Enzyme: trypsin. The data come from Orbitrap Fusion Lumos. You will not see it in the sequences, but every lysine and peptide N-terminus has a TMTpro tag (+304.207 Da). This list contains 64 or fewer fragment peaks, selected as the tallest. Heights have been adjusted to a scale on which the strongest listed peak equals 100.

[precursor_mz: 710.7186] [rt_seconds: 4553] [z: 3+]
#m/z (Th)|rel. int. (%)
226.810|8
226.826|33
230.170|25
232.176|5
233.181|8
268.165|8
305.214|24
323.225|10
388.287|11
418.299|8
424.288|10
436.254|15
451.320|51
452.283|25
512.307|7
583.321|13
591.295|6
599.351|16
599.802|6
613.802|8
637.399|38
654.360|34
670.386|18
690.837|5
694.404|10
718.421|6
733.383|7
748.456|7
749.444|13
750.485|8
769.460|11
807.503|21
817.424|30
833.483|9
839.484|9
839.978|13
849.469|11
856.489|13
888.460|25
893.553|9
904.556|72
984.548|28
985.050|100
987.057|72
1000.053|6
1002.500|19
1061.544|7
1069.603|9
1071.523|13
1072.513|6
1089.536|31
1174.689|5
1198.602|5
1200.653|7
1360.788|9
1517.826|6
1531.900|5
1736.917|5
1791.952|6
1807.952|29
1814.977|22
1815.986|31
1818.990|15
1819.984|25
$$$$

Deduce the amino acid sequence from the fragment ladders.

From precursor m/z 710.7186 and charge 3+, the neutral mass comes to 2129.134 Da.

The y series is read from the C-terminus and starts from water plus a proton (19.018):
y1 451.320: +432.302 = K(+304.21)
y2 637.399: +186.079 = W
y3 750.485: +113.086 = L/I
y4 807.503: +57.018 = G
y5 904.556: +97.053 = P
Last y -> MH+ (whole peptide): 1225.59 = a gap of unknown composition

b ions read from the N-terminal end; the starting point is a proton (1.007):
b1 436.254: +435.247 = M with the terminal +304.21
b2 583.321: +147.067 = F
b3 654.360: +71.039 = A
b4 817.424: +163.064 = Y
b5 888.460: +71.036 = A
b6 1002.500: +114.040 = N
b7 1089.536: +87.036 = S

Across the two ladders, b 1089.536 to the complement of y 904.556: 137.06 = H

Answer: the peptide is MFAYANSHPGLWK, with calculated mass 2129.138 Da. The masses do not tell L from I, so that choice is not read from the ladders.

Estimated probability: 99%
Explained peaks:
268.165 → PGL internal
305.214 → tag ion
436.254 → b1
451.320 → y1
583.321 → b2
613.802 → b8^2
637.399 → y2
654.360 → b3
690.837 → b10^2
750.485 → y3
807.503 → y4
817.424 → b4
888.460 → b5
904.556 → y5
1002.500 → b6
1061.544 → a7
1071.523 → b7-H2O
1072.513 → b7-NH3
1089.536 → b7
Probably mixed in: FFAVSVNPIRNEK (3+, m/z 710.42): b2 599.351, b3 670.386, y3 694.404, b4 769.460, b5 856.489, b7 1069.603, y7 1174.689, y9 1360.788